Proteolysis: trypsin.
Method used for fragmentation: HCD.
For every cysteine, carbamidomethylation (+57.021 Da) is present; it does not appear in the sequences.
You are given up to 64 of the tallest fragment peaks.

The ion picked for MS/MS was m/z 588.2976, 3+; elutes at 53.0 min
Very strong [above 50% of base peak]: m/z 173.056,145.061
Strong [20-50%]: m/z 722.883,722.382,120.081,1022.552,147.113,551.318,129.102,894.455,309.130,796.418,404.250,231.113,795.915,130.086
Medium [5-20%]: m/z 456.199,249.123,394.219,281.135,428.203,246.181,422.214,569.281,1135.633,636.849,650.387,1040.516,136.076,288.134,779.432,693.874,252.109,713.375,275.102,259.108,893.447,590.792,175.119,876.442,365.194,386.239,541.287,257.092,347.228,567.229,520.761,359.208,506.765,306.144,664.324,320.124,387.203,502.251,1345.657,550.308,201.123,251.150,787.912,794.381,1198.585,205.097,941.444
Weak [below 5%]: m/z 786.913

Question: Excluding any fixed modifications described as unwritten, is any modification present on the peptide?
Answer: Yes, the peptide has carbamylation on the N-terminus.

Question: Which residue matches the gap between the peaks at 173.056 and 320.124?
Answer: gap=147.068; residue=phenylalanine (F); residue mass=147.068

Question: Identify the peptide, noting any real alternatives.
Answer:
1) (carb)-EFGGGHIKDEVFGTVK	99%

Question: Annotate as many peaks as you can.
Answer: 120.081 [imm(F)] | 129.102 [y1-H2O] | 130.086 [y1-NH3] | 145.061 [a1] | 147.113 [y1] | 173.056 [b1] | 201.123 [internal TV] | 205.097 [internal FG] | 246.181 [y2] | 251.150 [internal HI] | 252.109 [internal GGH] | 288.134 [internal FGT-H2O] | 306.144 [internal FGT] | 309.130 [internal GGGH] | 320.124 [b2] | 347.228 [y3] | 365.194 [internal GGHI] | 386.239 [y4-H2O] | 404.250 [y4] | 551.318 [y5] | 636.849 [y11^2] | 650.387 [y6] | 693.874 [y13^2] | 713.375 [y14-H2O^2] | 722.382 [y14^2] | 722.883 [y14^2 isotope] | 779.432 [y7] | 786.913 [y15-H2O^2] | 795.915 [y15^2] | 796.418 [y15^2 isotope] | 876.442 [y8-H2O] | 894.455 [y8] | 1022.552 [y9] | 1135.633 [y10]

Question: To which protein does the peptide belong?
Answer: Twinfilin-1 (TWF1, Q12792), residues 111 to 126.